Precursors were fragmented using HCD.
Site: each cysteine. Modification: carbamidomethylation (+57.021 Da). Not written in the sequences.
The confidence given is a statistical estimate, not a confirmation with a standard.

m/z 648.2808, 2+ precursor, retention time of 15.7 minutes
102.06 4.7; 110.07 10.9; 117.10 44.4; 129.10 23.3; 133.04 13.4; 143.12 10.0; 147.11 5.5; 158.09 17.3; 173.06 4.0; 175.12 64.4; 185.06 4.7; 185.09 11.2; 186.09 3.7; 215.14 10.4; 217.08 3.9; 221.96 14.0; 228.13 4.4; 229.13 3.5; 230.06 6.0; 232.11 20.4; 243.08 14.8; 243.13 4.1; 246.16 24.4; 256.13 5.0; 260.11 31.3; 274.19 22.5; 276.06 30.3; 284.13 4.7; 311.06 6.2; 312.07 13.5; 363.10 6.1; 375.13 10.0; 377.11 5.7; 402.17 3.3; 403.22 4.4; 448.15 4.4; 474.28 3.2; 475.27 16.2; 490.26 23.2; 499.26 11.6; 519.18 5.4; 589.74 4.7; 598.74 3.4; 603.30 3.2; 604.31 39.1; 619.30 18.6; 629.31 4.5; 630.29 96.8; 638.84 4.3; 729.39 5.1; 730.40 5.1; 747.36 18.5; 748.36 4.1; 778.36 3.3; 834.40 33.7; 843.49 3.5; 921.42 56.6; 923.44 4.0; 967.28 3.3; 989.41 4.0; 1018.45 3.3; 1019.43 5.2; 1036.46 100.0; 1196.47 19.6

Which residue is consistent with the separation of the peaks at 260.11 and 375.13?
gap=115.02; residue=aspartate (D); residue mass=115.03

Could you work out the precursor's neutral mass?
Subtract 1.00728 from the m/z and multiply the result by 2: 1294.547 Da.

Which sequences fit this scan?
VCDSSQESEVR
Posterior probability: 0.99

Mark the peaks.
m/z 175.12: y1
m/z 274.19: y2
m/z 403.22: y3
m/z 490.26: y4
m/z 619.30: y5
m/z 747.36: y6
m/z 834.40: y7
m/z 921.42: y8
m/z 1036.46: y9
m/z 1196.47: y10
m/z 598.74: y10 2+
m/z 260.11: b2
m/z 375.13: b3
m/z 158.09: y1-NH3
m/z 1018.45: y9-H2O
m/z 1019.43: y9-NH3
m/z 589.74: y10-H2O 2+
m/z 232.11: a2
m/z 217.08: ES internal
m/z 276.06: CD internal
m/z 363.10: CDS internal
m/z 102.06: imm. E
m/z 133.04: imm. C(cam)

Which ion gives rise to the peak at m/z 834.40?
The m/z 834.40 peak is y7, meaning the last 7 residues (SQESEVR), charge 1+.

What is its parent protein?
Dehydrogenase/reductase SDR family member 1 (DHRS1, Q96LJ7), residues 62 to 72.

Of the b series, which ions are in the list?
b2 and b3.

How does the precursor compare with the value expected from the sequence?
Expected m/z 648.2802; deviation +0.9 ppm.